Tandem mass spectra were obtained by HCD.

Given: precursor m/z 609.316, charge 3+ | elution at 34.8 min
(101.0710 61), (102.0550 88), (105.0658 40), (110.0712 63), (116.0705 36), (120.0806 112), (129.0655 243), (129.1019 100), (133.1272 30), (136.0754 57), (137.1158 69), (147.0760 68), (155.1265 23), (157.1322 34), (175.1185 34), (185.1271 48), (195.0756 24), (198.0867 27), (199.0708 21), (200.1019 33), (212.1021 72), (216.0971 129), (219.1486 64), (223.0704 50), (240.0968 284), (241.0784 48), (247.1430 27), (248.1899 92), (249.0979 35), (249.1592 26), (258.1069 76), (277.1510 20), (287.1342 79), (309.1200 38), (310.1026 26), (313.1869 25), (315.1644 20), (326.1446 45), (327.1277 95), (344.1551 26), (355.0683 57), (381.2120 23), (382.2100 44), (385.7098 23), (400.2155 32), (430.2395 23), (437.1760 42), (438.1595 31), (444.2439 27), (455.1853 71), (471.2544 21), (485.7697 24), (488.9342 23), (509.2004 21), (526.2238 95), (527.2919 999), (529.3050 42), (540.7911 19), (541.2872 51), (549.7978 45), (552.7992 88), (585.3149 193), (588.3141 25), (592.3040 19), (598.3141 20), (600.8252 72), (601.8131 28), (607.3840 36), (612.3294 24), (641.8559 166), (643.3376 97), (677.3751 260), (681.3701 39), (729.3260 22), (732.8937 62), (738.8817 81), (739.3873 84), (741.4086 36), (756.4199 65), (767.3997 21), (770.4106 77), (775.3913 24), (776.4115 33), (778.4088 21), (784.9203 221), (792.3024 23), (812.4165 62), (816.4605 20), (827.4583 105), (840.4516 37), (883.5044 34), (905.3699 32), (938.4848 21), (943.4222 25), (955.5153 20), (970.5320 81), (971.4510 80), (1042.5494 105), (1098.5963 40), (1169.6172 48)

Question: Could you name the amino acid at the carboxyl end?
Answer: R = arginine.

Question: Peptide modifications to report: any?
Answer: Negative.

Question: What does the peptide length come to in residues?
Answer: Peptide length = 17 residues.

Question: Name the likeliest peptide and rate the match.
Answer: EQSQALAQSIKDPGPTR
Estimated probability: 0.99
Also possible: n/a

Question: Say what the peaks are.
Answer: imm. Q (101.0710) | a1 (102.0550) | int. AL-CO (157.1322) | y1 (175.1185) | int. AL (185.1271) | int. QS-H2O (198.0867) | int. QA (200.1019) | int. QS (216.0971) | b2-H2O (240.0968) | b2-NH3 (241.0784) | b2 (258.1069) | int. SQA (287.1342) | int. QAL (313.1869) | int. QSQ-H2O (326.1446) | b3-H2O (327.1277) | int. QSQ (344.1551) | y7++ (385.7098) | int. SQAL (400.2155) | y4 (430.2395) | int. SIKD (444.2439) | b4-H2O (455.1853) | y9++ (485.7697) | b5-H2O (526.2238) | y5 (527.2919) | y10-H2O++ (540.7911) | y10-NH3++ (541.2872) | y10++ (549.7978) | y11++ (585.3149) | y12++ (641.8559) | y13++ (677.3751) | y14-NH3++ (732.8937) | y14++ (741.4086) | y7 (770.4106) | y15-NH3++ (776.4115) | y15++ (784.9203) | y8 (883.5044) | y9 (970.5320) | y10 (1098.5963) | y11 (1169.6172)